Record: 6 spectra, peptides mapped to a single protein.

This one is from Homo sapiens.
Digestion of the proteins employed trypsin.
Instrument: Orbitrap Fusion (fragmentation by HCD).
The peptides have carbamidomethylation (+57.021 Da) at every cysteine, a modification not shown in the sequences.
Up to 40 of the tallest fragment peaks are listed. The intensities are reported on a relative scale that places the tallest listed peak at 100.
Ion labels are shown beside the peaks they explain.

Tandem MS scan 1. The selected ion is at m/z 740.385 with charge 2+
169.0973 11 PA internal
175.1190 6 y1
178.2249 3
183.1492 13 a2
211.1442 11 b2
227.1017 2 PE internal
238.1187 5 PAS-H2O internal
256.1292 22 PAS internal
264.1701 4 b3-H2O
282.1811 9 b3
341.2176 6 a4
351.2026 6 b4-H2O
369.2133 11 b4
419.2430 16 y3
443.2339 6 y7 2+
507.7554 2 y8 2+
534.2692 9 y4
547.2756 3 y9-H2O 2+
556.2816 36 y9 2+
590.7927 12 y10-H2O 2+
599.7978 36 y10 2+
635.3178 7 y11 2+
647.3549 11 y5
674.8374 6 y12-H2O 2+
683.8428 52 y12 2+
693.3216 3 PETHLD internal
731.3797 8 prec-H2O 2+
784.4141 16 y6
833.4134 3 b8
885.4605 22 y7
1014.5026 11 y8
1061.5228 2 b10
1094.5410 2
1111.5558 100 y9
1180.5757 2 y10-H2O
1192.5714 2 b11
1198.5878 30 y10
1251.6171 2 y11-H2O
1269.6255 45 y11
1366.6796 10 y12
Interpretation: LPASPETHLDMLR (confidence 99%)

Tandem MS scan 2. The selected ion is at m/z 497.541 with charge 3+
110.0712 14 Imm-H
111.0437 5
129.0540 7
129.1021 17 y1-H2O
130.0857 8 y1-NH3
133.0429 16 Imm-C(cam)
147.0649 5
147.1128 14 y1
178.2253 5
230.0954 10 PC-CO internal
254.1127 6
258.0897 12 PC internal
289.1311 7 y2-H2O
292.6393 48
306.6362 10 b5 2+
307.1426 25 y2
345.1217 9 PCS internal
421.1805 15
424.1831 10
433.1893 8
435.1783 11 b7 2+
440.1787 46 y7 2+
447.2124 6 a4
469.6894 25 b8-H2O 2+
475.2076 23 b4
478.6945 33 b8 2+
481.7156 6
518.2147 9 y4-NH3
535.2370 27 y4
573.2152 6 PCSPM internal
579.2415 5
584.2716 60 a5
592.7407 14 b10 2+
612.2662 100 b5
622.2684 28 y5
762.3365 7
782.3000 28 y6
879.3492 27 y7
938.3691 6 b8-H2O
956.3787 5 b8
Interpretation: SRACHPCSPMCK (confidence 99%)

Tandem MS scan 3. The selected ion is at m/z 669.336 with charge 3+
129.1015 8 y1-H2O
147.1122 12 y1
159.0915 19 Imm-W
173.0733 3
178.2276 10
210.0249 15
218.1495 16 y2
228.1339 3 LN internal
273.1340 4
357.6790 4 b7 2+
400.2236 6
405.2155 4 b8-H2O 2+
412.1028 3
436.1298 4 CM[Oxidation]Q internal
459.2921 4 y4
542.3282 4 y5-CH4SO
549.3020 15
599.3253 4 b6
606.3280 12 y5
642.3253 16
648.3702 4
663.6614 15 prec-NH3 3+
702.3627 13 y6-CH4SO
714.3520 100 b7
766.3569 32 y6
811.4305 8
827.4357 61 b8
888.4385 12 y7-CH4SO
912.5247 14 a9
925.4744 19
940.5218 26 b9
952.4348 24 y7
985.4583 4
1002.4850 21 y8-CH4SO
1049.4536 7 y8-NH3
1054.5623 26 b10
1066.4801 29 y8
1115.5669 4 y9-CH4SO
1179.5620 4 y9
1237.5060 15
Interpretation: GRLGSQDLLNWCM[Oxidation]QIAK (confidence 99%)

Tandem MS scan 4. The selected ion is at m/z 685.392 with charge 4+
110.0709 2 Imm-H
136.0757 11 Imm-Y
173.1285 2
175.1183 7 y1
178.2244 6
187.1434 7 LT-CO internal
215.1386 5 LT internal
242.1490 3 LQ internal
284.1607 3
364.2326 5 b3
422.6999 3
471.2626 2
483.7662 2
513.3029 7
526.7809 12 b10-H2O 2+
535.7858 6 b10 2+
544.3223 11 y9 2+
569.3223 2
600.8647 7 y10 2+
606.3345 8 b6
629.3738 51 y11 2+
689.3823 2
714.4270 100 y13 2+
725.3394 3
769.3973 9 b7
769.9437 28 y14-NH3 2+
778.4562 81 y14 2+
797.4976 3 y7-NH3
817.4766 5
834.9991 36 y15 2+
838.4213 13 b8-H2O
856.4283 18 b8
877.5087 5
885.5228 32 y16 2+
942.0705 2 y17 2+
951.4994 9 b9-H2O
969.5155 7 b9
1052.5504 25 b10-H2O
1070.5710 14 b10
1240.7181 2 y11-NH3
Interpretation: ILHNGAYSLTLQGLGISWLGLRSLR (confidence 99%)

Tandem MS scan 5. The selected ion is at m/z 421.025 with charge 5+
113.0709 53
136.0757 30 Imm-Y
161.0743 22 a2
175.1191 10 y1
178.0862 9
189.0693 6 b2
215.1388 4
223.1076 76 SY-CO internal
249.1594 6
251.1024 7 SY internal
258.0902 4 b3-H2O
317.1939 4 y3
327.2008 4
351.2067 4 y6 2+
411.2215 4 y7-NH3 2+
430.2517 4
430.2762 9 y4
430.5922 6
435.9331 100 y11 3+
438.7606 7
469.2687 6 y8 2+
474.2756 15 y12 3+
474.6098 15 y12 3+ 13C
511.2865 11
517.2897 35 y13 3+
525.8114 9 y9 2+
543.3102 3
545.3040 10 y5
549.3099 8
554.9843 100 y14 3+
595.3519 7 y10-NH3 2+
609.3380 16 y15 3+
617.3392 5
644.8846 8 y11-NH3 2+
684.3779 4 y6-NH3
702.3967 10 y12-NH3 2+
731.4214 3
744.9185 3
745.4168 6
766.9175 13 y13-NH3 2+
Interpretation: GMSYLEDVRLVHRDLAAR (confidence 99%)

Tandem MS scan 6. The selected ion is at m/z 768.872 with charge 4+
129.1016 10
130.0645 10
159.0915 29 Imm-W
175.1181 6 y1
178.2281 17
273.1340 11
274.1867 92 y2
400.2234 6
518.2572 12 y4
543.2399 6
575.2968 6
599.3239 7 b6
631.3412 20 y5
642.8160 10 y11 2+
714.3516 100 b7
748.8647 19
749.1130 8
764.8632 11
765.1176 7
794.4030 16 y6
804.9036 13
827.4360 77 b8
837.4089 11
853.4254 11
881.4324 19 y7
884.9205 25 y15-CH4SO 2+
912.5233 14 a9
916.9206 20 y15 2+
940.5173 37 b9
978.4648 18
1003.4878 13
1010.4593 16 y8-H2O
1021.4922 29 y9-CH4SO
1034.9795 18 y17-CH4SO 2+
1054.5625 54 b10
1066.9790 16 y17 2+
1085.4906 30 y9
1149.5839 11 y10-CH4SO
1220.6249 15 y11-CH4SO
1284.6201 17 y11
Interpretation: GRLGSQDLLNWCM[Oxidation]QIAKGM[Oxidation]SYLEDVR (confidence 99%)

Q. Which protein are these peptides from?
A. Receptor tyrosine-protein kinase erbB-2 (ERBB2, P04626).

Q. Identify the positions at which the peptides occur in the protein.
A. LPASPETHLDMLR (35-47), SRACHPCSPMCK (189-200), ILHNGAYSLTLQGLGISWLGLRSLR (435-459), GRLGSQDLLNWCMQIAK (815-831), GRLGSQDLLNWCMQIAKGMSYLEDVR (815-840), GMSYLEDVRLVHRDLAAR (832-849).

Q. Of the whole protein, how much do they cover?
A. 85 of the 1255 residues, or 7%.